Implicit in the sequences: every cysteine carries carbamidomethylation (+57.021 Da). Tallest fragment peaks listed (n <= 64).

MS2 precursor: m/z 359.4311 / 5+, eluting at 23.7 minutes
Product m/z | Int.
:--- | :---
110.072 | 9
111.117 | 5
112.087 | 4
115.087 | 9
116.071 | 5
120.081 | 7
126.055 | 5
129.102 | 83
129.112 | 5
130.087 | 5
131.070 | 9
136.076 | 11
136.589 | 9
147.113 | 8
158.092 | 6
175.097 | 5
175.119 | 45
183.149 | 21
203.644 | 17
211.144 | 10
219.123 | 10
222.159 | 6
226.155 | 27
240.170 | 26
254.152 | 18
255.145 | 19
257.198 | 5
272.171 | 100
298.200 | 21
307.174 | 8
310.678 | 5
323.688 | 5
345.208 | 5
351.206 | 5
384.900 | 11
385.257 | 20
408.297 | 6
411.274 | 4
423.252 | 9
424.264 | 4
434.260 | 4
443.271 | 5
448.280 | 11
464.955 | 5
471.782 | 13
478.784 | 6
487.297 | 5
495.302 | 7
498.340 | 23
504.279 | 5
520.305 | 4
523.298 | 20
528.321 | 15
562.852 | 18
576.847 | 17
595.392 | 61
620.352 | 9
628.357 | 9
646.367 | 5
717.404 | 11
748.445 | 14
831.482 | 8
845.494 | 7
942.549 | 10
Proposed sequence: KKPPPRPTAPKPLLPR
Posterior probability: 0.99
Elemental formula: C84H145N25O18; Calculated mass: 1792.1199 Da; Matched intensity: 61%; Cleavages seen: 8 of 15; Protein's organism: Homo sapiens; Precursor neutral mass: 1792.119 Da
Fragment assignments: y(2) = 272.171, b(2)++ = 129.102, y(5) = 595.392, y(1) = 175.119, b(4)++ = 226.155, b(2)-NH3 = 240.170, y(4) = 498.340, internal PL-CO = 183.149, y(5)++ = 298.200, internal PRPTA = 523.298, y(3) = 385.257, y(2)-NH3 = 255.145, y(12)+++ = 448.280, internal PL = 211.144, internal PPRPTA = 620.352, y(2)++ = 136.589, y(1)-NH3 = 158.092, b(9)-NH3++ = 478.784, b(9)++ = 487.297, b(2) = 257.198, b(8)-NH3++ = 443.271, imm. R = 129.112, internal PPPRPT = 646.367, imm. R-NH3 = 112.087

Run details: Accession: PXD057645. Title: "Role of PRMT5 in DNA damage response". Taxonomy: Homo sapiens. Experimental condition: treatment: untreated. The peptides result from digestion with trypsin. Acquisition details: instrument Orbitrap Exploris 240, fragmentation HCD.